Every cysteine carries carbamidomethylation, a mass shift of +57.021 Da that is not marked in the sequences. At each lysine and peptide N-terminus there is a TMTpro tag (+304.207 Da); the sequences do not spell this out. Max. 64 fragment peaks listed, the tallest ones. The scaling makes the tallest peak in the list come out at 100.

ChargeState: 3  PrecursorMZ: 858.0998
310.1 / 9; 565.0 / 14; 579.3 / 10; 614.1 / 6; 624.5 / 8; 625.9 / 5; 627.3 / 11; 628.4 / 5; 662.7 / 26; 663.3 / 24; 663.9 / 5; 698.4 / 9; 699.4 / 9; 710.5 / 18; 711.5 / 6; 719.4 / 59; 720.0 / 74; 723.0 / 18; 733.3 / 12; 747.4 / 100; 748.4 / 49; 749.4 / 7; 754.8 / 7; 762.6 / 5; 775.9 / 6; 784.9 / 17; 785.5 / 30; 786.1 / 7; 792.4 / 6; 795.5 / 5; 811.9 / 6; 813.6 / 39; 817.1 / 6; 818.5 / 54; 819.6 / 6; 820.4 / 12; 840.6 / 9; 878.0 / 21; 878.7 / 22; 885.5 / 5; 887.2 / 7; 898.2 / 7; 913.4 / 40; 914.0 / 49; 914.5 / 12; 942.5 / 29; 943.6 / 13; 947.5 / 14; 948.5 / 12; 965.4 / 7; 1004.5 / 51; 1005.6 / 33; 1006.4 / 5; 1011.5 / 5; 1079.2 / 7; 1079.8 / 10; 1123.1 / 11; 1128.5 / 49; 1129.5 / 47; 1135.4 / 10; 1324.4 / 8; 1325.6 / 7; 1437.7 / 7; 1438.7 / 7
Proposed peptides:
1) EFFDVWPVLMGEAPAYSGPR [probable, 90%]
Chemical formula: C115[13C]7H175N25[15N]2O32S | Calculated monoisotopic mass: 2571.2793 Da | Explained intensity: 57% | Cleavages seen: 9 of 19 | Protein: Rod cGMP-specific 3',5'-cyclic phosphodiesterase subunit alpha (Pde6a, P27664) | Residues: 287-306 | Organism: Mus musculus | Stretches of unproven order: E1-V5, P7-L9, P14-A15, S17-R20
Explained peaks: 565.0 -> b6²⁺; 579.3 -> y5; 710.5 -> b3-H2O; 711.5 -> b3-H2O iso1; 719.4 -> b9²⁺; 723.0 -> y14²⁺; 747.4 -> y7; 748.4 -> y7 iso1; 775.9 -> b10-H2O²⁺; 784.9 -> b10²⁺; 813.6 -> b11²⁺; 818.5 -> y8; 819.6 -> y8 iso1; 878.0 -> b12²⁺; 914.0 -> b13²⁺; 942.5 -> b5; 943.6 -> b5 iso1; 947.5 -> y9; 1004.5 -> y10; 1005.6 -> y10 iso1; 1079.2 -> b16²⁺; 1128.5 -> b6; 1437.7 -> b9; 1438.7 -> b9 iso1

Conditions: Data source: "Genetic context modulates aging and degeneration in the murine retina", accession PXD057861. Source organism: Mus musculus. Conditions of this sample: material: retina; mixed conditions: nine mouse strains at 4, 12 and 18 months, both sexes, plus pooled carrier channel. Cleavage enzyme: trypsin. Instrument and fragmentation method: Orbitrap Eclipse, CID. MS2 resolution: low (0.5 m/z tolerance).